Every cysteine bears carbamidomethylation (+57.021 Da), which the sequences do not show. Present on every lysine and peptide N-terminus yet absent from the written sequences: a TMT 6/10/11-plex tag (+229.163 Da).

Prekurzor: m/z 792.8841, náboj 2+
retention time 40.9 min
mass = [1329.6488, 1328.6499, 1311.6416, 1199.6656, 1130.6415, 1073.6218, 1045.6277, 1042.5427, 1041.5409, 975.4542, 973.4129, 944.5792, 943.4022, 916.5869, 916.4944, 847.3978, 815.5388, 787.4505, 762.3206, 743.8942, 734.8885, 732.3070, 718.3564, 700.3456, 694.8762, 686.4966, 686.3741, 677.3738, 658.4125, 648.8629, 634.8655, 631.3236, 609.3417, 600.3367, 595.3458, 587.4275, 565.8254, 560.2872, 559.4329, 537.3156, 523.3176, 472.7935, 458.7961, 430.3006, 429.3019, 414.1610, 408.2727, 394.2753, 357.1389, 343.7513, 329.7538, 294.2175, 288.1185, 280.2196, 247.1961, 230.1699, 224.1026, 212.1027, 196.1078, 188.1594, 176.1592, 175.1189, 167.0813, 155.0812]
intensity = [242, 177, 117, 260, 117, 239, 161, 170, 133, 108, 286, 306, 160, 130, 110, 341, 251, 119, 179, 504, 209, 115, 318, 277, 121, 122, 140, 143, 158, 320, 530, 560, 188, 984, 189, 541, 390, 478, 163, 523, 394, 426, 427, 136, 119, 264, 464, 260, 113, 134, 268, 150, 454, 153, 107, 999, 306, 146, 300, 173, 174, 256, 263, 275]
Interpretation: KVEEEGS(ph)PGD
Conf.: near certain, 99%
Formula: C58[13C]8H108N13[15N]2O27P
Calculated mass: 1583.7486 Da
Mass error: +3.2 ppm
Bond coverage: 7 of 9
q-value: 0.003
Protein match: Opioid growth factor receptor (OGFR, Q9NZT2)
Protein positions: 309-318
Taxon: Homo sapiens
Measured neutral mass: 1583.754 Da
Fragment annotation: 288.1185 (y3), 587.4275 (b1), 686.4966 (b2), 815.5388 (b3), 944.5792 (b4), 1073.6218 (b5), 537.3156 (b5^2), 1130.6415 (b6), 565.8254 (b6^2), 357.1389 (y4-H3PO4), 414.1610 (y5-H3PO4), 1199.6656 (b7-H3PO4), 600.3367 (b7-H3PO4^2), 648.8629 (b8-H3PO4^2), 677.3738 (b9-H3PO4^2), 559.4329 (a1), 916.5869 (a4), 1045.6277 (a5), 743.8942 (precursor-H3PO4^2), 230.1699 (whole tag)

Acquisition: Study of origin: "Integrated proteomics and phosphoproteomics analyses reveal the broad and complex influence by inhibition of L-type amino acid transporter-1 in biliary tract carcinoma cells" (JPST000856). Species sampled: Homo sapiens. The sample: strain: KKU-213; material: biliary tract cancer cells; extract: IMAC phosphopeptide enrichment. Enzyme: trypsin. Acquisition was done on Q Exactive.